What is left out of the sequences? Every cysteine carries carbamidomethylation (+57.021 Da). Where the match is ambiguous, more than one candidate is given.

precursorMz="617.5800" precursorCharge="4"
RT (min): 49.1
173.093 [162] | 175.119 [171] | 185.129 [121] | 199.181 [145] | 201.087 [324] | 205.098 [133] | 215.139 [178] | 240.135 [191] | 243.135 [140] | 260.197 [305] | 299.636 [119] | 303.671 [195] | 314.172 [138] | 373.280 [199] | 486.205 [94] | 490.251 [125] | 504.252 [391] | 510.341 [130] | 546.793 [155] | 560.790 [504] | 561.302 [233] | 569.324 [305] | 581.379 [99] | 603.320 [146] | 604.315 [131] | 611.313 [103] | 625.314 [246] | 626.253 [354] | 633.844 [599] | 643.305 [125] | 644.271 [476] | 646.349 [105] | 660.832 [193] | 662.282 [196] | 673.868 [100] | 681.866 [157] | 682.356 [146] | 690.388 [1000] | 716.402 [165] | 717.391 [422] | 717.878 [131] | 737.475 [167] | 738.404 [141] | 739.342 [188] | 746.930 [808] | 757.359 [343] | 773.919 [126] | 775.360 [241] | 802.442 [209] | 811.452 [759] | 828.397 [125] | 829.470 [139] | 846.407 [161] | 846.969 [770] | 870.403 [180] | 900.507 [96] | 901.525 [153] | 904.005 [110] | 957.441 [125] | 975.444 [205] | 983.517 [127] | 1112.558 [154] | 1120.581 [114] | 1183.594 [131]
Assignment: EKMDGTLAELLEERDGVAHLLK (confident)
Calculated monoisotopic mass: 2466.2788 Da | Intensity explained: 58% | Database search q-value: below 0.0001 | Stretches of unproven order: E1-T6, E13-D15, G16-V17, L21-K22
Peak assignments:
173.093 [162] int. AE-28 | 175.119 [171] ? | 185.129 [121] int. LA | 199.181 [145] ? | 201.087 [324] int. AE | 205.098 [133] ? | 215.139 [178] int. TL | 240.135 [191] b2-18 | 243.135 [140] int. EL | 260.197 [305] y2 | 299.636 [119] ? | 303.671 [195] ? | 314.172 [138] int. LAE | 373.280 [199] y3 | 486.205 [94] b4-18 | 490.251 [125] ? | 504.252 [391] ? | 510.341 [130] y4 | 546.793 [155] ? | 560.790 [504] ? | 561.302 [233] ? | 569.324 [305] y10(2+) | 581.379 [99] y5 | 603.320 [146] ? | 604.315 [131] ? | 611.313 [103] ? | 625.314 [246] ? | 626.253 [354] ? | 633.844 [599] y11(2+) | 643.305 [125] ? | 644.271 [476] b6-18 | 646.349 [105] ? | 660.832 [193] ? | 662.282 [196] b6 | 673.868 [100] ? | 681.866 [157] ? | 682.356 [146] ? | 690.388 [1000] y12(2+) | 716.402 [165] ? | 717.391 [422] ? | 717.878 [131] ? | 737.475 [167] y7 | 738.404 [141] ? | 739.342 [188] ? | 746.930 [808] y13(2+) | 757.359 [343] b7-18 | 773.919 [126] ? | 775.360 [241] b7 | 802.442 [209] y14-18(2+) | 811.452 [759] y14(2+) | 828.397 [125] b8-18 | 829.470 [139] ? | 846.407 [161] b8 | 846.969 [770] y15(2+) | 870.403 [180] ? | 900.507 [96] ? | 901.525 [153] ? | 904.005 [110] ? | 957.441 [125] b9-18 | 975.444 [205] b9 | 983.517 [127] ? | 1112.558 [154] ? | 1120.581 [114] ? | 1183.594 [131] b11-18

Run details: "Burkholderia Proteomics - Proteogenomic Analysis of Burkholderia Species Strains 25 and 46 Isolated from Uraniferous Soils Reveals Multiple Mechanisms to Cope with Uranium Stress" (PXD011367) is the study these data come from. The sample derives from Burkholderia sp. H5.7(2011). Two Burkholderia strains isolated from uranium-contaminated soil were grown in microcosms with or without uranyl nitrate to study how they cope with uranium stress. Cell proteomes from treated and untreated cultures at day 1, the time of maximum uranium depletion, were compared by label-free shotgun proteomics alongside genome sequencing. The proteins were cleaved with trypsin. Tandem mass spectra were obtained on Q Exactive.